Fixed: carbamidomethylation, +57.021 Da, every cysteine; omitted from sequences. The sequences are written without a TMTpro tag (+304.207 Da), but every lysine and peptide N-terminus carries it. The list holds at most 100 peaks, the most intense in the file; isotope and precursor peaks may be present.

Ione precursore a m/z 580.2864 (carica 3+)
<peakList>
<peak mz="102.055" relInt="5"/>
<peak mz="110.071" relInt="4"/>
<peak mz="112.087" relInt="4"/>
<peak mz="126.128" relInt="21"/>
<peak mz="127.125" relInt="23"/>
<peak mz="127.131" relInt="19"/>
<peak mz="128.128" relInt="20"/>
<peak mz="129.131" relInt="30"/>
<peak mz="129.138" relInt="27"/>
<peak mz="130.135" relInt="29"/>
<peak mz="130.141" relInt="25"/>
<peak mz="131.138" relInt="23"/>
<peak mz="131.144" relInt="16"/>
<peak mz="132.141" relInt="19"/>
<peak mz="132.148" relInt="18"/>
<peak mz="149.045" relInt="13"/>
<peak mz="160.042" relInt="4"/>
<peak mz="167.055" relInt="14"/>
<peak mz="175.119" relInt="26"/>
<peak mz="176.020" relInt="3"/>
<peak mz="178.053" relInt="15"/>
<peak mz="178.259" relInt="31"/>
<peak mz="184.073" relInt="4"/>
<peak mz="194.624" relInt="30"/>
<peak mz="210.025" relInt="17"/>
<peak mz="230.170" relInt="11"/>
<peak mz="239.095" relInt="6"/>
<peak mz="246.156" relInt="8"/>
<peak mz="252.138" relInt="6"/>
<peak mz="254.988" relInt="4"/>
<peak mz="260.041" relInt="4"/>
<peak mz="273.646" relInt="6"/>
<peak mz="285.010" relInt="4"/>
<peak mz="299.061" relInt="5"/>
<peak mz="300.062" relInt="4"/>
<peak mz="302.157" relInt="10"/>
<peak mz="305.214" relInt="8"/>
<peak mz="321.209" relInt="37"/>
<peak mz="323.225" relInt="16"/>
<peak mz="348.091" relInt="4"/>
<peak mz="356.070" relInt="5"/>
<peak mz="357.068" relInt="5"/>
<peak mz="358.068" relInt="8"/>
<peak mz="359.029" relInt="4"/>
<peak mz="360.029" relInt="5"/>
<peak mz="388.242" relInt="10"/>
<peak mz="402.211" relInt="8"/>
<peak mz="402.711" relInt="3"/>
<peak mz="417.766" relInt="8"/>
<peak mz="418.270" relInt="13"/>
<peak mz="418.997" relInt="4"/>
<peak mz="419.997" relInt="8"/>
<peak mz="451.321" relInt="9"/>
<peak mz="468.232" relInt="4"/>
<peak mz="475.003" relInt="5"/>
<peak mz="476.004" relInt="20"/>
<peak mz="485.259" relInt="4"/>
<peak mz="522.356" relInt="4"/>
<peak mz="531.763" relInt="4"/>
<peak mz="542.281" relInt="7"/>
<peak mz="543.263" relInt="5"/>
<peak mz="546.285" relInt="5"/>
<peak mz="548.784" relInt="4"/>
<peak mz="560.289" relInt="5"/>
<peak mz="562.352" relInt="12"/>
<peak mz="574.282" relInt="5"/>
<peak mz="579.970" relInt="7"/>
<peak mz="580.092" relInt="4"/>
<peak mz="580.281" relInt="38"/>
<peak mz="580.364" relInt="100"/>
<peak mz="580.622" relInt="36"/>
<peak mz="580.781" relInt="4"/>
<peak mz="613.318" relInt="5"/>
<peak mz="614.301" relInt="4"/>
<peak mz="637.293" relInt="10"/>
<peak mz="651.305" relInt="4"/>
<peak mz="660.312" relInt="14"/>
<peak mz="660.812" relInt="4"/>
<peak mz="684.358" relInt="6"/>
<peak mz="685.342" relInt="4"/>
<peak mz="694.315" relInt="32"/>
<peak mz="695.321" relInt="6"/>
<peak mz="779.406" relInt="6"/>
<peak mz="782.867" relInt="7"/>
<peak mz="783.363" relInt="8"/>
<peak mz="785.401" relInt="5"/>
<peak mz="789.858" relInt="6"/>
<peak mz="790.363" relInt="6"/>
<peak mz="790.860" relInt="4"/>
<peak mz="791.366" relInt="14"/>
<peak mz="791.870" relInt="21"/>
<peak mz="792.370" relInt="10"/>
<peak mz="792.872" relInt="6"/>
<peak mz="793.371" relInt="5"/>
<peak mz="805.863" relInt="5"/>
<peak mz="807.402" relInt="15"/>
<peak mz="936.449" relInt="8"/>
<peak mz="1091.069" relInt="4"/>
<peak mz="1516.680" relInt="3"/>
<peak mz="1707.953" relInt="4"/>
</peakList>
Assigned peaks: imm. E at 102.06 | imm. R-17 at 112.09 | tag reporter at 126.13 | tag reporter at 127.13 | tag reporter at 127.13 | tag reporter at 128.13 | tag reporter at 129.13 | tag reporter at 129.14 | tag reporter at 130.14 | tag reporter at 130.14 | tag reporter at 131.14 | tag reporter at 131.14 | tag reporter at 132.14 | tag reporter at 132.15 | y1 at 175.12 | y3^2+ at 194.62 | y4^2+ at 252.14 | whole tag at 305.21 | y3 at 388.24 | y8^2+ at 402.21 | y8^2+ iso1 at 402.71 | y4-18 at 485.26 | y5-17 at 543.26 | y5 at 560.29 | parent-18^3+ at 574.28 | y6-17 at 614.30 | b3 at 637.29 | y13-18^2+ at 651.31 | y13^2+ at 660.31 | y13^2+ iso1 at 660.81 | y7-17 at 685.34 | b4 at 694.32 | b4 iso1 at 695.32 | a5 at 779.41 | b13^2+ at 782.87 | b13^2+ iso1 at 783.36 | y8-18 at 785.40 | b5 at 807.40 | b6 at 936.45
Possible identities:
* DGCGLETAAGN[Deamidated]GRR [99%]
Modified residues: deamidation on N11 | Chemical formula: C62[13C]7H116N22[15N]2O26S | Theoretical neutral mass: 1737.8389 Da | Error: -0.9 ppm | Matched intensity: 44% | Bonds covered: 9 of 13 | Protein's organism: Mus musculus | Precursor neutral mass: 1737.837 Da | Stretches of unproven order: G2-C3, T7-A9, G12-R13

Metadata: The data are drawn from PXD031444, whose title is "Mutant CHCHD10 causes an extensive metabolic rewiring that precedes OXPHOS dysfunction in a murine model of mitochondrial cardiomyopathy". Sample from Mus musculus. Sample conditions: material: heart. Digest: trypsin. Instrument: Orbitrap Fusion Lumos, HCD.